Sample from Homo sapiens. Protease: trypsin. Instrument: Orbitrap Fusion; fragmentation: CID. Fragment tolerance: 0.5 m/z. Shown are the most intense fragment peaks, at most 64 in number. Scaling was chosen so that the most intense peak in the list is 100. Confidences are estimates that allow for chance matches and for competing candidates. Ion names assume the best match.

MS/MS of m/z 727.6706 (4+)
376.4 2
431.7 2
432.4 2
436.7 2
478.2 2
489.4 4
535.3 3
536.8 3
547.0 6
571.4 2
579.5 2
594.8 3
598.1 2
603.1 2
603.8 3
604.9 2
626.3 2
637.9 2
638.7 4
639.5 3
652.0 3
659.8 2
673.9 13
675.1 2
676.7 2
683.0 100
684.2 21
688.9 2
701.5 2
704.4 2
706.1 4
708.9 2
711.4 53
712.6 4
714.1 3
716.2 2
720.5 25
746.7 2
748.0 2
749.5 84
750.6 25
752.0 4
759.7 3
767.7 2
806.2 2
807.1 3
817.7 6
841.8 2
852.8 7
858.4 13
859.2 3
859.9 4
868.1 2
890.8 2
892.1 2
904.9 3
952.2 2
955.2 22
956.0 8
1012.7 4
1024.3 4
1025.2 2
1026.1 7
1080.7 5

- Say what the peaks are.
  y2 +IK[TMT6plex] 489.4, y4 +PY 749.5, y10 2+ 752.0, b3 +[TMT6plex]-SFA 535.3, b6 +PIL 858.4, b15 2+ 955.2, b16 3+ +H 683.0, b17 3+ +I 720.5, y4 13C 750.6, b6 13C 859.2

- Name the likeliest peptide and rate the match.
  * [TMT6plex]-SFAPILPHLAEEVFQHIPYIK[TMT6plex] 0.99

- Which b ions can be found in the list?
  b3, b6, b15, b16 and b17.

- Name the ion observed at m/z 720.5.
  It is b17 3+ at m/z 720.5: the first 17 residues (SFAPILPHLAEEVFQHI), charge 3+.

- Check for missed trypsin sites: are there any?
  None.

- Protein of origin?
  Isoleucine--tRNA ligase, mitochondrial (IARS2, Q9NSE4), residues 833 to 853.